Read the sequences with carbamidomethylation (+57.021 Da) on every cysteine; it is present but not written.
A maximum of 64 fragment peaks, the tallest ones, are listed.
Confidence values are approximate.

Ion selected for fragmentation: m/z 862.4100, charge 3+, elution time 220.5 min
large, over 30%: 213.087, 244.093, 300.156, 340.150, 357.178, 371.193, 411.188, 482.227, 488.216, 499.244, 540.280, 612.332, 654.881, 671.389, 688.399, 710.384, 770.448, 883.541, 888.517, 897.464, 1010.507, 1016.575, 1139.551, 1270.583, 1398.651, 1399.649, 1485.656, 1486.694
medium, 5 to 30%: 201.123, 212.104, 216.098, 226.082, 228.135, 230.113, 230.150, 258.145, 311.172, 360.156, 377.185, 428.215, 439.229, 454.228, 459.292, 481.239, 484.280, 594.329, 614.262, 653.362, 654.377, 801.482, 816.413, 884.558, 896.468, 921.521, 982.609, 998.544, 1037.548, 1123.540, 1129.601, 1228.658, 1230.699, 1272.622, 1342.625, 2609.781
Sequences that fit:
  QDLAAIPDFQSGAMENWGLTTYR as its M+1 isotope - medium, 80%
  QDLAAIPDFQ[Deamidated]SGAMENWGLTTYR - very low, 10%
The extra dalton could be deamidation or an isotope peak.
Organism: Homo sapiens
Ion assignments under the best match:
213.087  internal-PD
216.098  a2
226.082  b2-18
244.093  b2
300.156  internal-DLA
340.150  b3-17
357.178  b3
360.156  internal-PDF
371.193  internal-DLAA
411.188  b4-17
428.215  b4
439.229  y3
481.239  b5-18
482.227  b5-17
488.216  internal-PDFQ
540.280  y4
594.329  b6-18
612.332  b6
653.362  y5
710.384  y6
896.468  y7
897.464  y7 iso1
1010.507  y8
1139.551  y9
1270.583  y10
1398.651  y12
1399.649  y12 iso1

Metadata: The sample was sourced from Homo sapiens. Digest: trypsin. Precursors were fragmented using HCD.